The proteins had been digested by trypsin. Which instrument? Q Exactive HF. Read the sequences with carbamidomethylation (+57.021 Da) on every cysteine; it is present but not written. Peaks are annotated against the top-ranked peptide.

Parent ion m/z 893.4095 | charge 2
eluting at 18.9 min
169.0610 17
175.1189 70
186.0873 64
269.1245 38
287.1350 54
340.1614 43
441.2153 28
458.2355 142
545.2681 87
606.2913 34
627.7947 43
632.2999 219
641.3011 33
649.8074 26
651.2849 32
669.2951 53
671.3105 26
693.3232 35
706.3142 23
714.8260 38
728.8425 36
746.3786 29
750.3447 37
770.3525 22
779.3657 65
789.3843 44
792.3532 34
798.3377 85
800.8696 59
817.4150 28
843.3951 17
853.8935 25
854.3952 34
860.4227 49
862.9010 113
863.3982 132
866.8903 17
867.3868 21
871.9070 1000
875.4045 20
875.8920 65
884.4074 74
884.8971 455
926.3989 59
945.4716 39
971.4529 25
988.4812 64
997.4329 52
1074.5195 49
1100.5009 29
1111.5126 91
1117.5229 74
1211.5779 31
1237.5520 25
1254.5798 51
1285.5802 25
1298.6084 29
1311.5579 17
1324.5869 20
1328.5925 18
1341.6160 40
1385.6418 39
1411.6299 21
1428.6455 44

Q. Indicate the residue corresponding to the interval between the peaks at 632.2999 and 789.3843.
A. Spacing 157.0844 -> arginine (R) with citrullination, residue mass 157.0851.

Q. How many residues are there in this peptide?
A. Its length is 17 residues.

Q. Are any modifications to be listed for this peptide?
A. Yes; citrullination on R11.

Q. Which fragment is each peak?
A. 169.06: b2-NH3; 175.12: y1; 186.09: b2; 269.12: b3-H2O; 287.14: b3; 340.16: b4-H2O; 458.24: y4; 545.27: y5; 627.79: y11++; 632.30: y6; 641.30: a7; 651.28: b7-H2O; 669.30: b7; 671.31: y12++; 706.31: y13-NH3++; 714.83: y13++; 750.34: y14++; 789.38: y7; 792.35: y15-NH3++; 798.34: b8; 800.87: y15++; 843.40: y8-NH3; 860.42: y8; 884.41: parent-H2O++; 884.90: parent-NH3++; 926.40: b9; 971.45: y9-NH3; 988.48: y9; 997.43: b10; 1100.50: y10-NH3; 1117.52: y10; 1237.55: y11-NH3; 1254.58: y11; 1311.56: b13-NH3; 1324.59: y12-NH3; 1328.59: b13; 1341.62: y12; 1411.63: y13-NH3; 1428.65: y13

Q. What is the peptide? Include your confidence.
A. GQTASSHEQAR(+0.98)SSPGER
Chance of being right: 90%

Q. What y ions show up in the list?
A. y1, y4, y5, y6, y7, y8, y9, y10, y11, y12, y13, y14 and y15.

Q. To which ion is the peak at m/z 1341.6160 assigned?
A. Ion: y12. m/z: 1341.6160. Corresponds to the last 12 residues (SHEQARSSPGER), charge 1+.